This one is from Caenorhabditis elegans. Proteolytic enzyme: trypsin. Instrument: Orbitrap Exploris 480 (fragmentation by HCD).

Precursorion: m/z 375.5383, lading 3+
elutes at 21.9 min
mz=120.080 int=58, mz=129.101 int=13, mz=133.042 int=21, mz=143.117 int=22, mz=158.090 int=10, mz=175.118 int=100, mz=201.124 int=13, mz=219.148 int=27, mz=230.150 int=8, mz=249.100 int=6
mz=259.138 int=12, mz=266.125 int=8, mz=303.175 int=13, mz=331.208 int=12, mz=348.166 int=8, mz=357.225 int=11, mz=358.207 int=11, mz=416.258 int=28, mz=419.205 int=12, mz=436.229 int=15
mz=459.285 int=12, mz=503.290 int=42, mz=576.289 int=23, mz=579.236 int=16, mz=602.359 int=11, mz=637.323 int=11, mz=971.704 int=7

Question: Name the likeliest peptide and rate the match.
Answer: QHVAIC(+57.02)LQR
Certainty: 99%

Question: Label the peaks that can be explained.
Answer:
m/z 175.118: y1
m/z 303.175: y2
m/z 416.258: y3
m/z 576.289: y4
m/z 266.125: b2
m/z 436.229: b4
m/z 158.090: y1-NH3
m/z 249.100: b2-NH3
m/z 348.166: b3-NH3
m/z 419.205: b4-NH3
m/z 133.042: immonium C(cam)

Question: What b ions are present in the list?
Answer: b2 and b4.

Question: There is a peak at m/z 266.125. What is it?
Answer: At m/z 266.125 the ion is b2, which denotes the first 2 residues (QH), charge 1+.